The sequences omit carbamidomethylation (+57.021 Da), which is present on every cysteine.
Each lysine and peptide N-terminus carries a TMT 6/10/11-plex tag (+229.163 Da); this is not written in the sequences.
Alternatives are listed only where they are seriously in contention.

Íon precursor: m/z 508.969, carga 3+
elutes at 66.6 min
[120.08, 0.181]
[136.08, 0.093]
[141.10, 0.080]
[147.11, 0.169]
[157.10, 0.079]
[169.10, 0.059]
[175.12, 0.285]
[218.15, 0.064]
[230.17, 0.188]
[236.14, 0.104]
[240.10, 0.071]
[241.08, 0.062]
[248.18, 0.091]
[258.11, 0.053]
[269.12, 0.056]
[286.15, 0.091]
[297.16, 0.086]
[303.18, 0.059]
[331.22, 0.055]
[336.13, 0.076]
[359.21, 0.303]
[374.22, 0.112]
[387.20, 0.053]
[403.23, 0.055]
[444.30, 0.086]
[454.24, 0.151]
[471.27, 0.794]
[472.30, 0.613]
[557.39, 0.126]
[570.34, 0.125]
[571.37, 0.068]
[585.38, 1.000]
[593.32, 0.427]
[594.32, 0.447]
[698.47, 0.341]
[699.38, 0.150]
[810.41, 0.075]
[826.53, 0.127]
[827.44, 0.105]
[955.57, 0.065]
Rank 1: ELLIQEVPAQR
Assignment confidence: very strong, 99%
Also possible: none found
Molecular formula: C65[13C]4H118N17[15N]O20
Monoisotopic mass: 1523.8874 Da
Matched intensity: 73%
Bond coverage: 10 of 10
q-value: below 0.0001
Species: Drosophila melanogaster
Fragment ions:
141.10: internal-PA-28
169.10: internal-PA
175.12: y1
230.17: tag ion
236.14: y4^2
240.10: internal-QE-18
258.11: internal-QE
286.15: y2-17
297.16: internal-PAQ
303.18: y2
331.22: a1
359.21: b1
374.22: y3
444.30: a2
454.24: y4-17
471.27: y4
472.30: b2
557.39: a3
570.34: y5
585.38: b3
698.47: b4
699.38: y6
810.41: y7-17
826.53: b5
827.44: y7
955.57: b6

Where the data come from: The biological material was derived from Drosophila melanogaster. The sample: extract: iPOND streptavidin pull-down of EdU-labelled nascent chromatin; multiplexed conditions: EdU pulse and thymidine chase replicates. Enzymatic digestion was performed using trypsin. The peptide ions were fragmented by HCD.